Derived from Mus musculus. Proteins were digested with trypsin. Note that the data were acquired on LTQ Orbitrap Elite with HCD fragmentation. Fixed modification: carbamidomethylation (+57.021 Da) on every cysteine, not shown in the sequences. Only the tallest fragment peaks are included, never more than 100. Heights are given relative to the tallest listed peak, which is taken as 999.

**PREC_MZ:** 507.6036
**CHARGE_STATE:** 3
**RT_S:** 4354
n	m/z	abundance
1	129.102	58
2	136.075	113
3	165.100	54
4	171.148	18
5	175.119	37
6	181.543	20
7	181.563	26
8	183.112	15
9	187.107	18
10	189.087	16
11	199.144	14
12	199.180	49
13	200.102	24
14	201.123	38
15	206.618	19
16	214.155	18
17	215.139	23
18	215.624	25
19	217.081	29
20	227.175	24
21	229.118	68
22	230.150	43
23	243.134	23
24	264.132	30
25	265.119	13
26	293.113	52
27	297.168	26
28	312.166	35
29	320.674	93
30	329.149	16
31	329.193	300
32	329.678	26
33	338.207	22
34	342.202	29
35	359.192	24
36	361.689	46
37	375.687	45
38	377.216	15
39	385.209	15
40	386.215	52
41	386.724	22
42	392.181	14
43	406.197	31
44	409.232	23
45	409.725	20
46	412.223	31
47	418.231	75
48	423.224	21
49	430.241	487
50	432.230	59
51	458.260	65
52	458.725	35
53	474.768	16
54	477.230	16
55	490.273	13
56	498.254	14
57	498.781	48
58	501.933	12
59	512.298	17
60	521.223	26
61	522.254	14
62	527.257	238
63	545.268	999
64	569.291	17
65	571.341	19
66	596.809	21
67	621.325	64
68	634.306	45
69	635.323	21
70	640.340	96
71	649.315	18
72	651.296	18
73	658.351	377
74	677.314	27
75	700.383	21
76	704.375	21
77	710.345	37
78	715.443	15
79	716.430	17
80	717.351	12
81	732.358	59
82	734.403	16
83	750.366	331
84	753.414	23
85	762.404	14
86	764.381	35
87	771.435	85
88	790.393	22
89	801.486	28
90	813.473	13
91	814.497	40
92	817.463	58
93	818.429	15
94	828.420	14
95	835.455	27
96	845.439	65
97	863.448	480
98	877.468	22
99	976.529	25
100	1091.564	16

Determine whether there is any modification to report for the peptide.
No, none.

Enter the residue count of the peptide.
Number of residues: 13.

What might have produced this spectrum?
TKEVYELLDTPGR (confidence 99%)

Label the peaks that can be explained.
545.27 y5, 430.24 y4, 863.45 b7, 658.35 y6, 750.37 b6, 329.19 y3, 527.26 y5-H2O, 136.08 imm. Y, 640.34 y6-H2O, 320.67 y6-H2O++, 771.44 y7, 229.12 internal EV, 845.44 b7-H2O, 458.26 b4, 621.33 b5, 732.36 b6-H2O, 432.23 b7++, 165.10 y3++, 293.11 internal YE, 199.18 internal LL-CO, 375.69 b6++, 230.15 b2, 201.12 internal EV-CO, 175.12 y1, 312.17 y3-NH3, 406.20 internal YEL, 264.13 y5-H2O++, 217.08 internal DT, 342.20 internal LLD, 835.46 a7, 521.22 internal EVYE, 329.68 y6++, 215.62 y4++, 976.53 b8, 227.18 internal LL, 359.19 b3, 215.14 internal EL-CO, 243.13 internal EL, 423.22 b7-H2O++, 596.81 b10++, 206.62 y4-H2O++, 1091.56 b9, 189.09 internal DT-CO, 377.22 y7-H2O++, 392.18 internal EVY, 265.12 internal YE-CO

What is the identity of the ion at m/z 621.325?
The m/z 621.325 peak is b5, meaning the first 5 residues (TKEVY), charge 1+.

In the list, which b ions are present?
b2, b3, b4, b5, b6, b7, b8, b9 and b10.